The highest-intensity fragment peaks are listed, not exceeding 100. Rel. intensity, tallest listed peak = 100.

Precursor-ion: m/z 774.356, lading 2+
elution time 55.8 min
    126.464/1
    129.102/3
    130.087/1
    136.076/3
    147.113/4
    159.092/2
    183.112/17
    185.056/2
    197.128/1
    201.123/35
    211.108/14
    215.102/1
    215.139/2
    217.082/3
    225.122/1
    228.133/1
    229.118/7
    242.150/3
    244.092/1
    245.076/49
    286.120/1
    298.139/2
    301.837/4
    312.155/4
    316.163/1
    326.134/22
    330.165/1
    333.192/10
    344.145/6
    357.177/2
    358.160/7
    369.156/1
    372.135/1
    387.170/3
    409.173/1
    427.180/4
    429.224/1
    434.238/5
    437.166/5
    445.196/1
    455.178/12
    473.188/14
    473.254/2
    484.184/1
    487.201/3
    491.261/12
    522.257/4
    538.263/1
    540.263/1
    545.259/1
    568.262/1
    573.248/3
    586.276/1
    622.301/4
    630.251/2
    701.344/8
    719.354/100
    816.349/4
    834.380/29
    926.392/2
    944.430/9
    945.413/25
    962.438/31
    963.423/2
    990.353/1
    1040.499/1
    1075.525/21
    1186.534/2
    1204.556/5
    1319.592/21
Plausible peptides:
1. EVDEIQDPMGTWK [0.99]
Modifications: none | Elemental formula: C67H102N16O24S | Calculated mass: 1546.6974 Da | Explained intensity: 86% | Bonds covered: 11 of 12 | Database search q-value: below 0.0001 | From protein: 5-oxoprolinase (SMACR_03136, A0A8S8ZXX1) | Position in protein: 1338-1350 | Observed mass: 1546.697 Da
Ion assignments:
m/z 147.113: y1
m/z 333.192: y2
m/z 434.238: y3
m/z 491.261: y4
m/z 622.301: y5
m/z 719.354: y6
m/z 834.380: y7
m/z 962.438: y8
m/z 1075.525: y9
m/z 538.263: y9++
m/z 1204.556: y10
m/z 1319.592: y11
m/z 229.118: b2
m/z 344.145: b3
m/z 473.188: b4
m/z 586.276: b5
m/z 129.102: y1-H2O
m/z 130.087: y1-NH3
m/z 316.163: y2-NH3
m/z 473.254: y4-H2O
m/z 701.344: y6-H2O
m/z 944.430: y8-H2O
m/z 945.413: y8-NH3
m/z 211.108: b2-H2O
m/z 326.134: b3-H2O
m/z 455.178: b4-H2O
m/z 568.262: b5-H2O
m/z 201.123: a2
m/z 215.102: internal-VD
m/z 217.082: internal-DE-CO
m/z 242.150: internal-IQ
m/z 244.092: internal-QD
m/z 245.076: internal-DE
m/z 286.120: internal-PMG
m/z 357.177: internal-IQD
m/z 358.160: internal-DEI
m/z 387.170: internal-PMGT
m/z 573.248: internal-PMGTW
m/z 159.092: imm W

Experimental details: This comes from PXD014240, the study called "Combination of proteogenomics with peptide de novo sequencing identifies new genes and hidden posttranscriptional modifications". This one is from Sordaria macrospora. Sample details: strain: R19027 (wild type); genotype: wild type; genome: PRJNA391581; material: mycelium; time: 7 days; medium: BMM liquid medium; method: trypsin digestion, pH 8. The peptides come from proteins digested with trypsin.